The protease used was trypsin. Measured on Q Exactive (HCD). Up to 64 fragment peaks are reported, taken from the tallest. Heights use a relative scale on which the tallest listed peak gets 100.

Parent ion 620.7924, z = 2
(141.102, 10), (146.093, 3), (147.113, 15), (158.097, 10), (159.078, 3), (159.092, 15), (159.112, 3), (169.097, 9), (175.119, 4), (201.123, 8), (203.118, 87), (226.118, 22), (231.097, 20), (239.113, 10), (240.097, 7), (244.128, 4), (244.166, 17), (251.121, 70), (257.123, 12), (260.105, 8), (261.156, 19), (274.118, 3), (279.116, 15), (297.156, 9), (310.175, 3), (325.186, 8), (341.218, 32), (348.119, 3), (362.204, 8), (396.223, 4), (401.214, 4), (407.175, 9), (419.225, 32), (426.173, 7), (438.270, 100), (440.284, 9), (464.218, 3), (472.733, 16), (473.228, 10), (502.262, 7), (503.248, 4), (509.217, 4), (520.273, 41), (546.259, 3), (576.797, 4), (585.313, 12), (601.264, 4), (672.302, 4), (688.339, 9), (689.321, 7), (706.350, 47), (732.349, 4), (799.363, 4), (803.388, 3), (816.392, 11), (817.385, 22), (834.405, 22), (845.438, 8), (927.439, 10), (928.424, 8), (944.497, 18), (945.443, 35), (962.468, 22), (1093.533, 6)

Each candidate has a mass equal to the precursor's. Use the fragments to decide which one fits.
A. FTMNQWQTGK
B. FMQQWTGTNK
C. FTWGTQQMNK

Option B. Match counts for b and y ions: 1 for A, 10 for B and 2 for C.

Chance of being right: 99%
Assigned peaks:
m/z 147.11: y1+ +K
m/z 261.16: y2+ +N
m/z 362.20: y3+ +T
m/z 419.23: y4+ +G
m/z 520.27: y5+ +T
m/z 706.35: y6+ +W
m/z 834.41: y7+ +Q
m/z 962.47: y8+ +Q
m/z 279.12: b2+ +FM
m/z 407.18: b3+ +Q
m/z 244.13: y2-NH3+
m/z 401.21: y4-H2O+
m/z 502.26: y5-H2O+
m/z 503.25: y5-NH3+
m/z 688.34: y6-H2O+
m/z 689.32: y6-NH3+
m/z 816.39: y7-H2O+
m/z 817.39: y7-NH3+
m/z 945.44: y8-NH3+
m/z 472.73: y8-H2O++
m/z 473.23: y8-NH3++
m/z 251.12: a2+
m/z 159.08: internal TG
m/z 257.12: internal QQ
m/z 260.11: internal MQ
m/z 159.09: imm(W)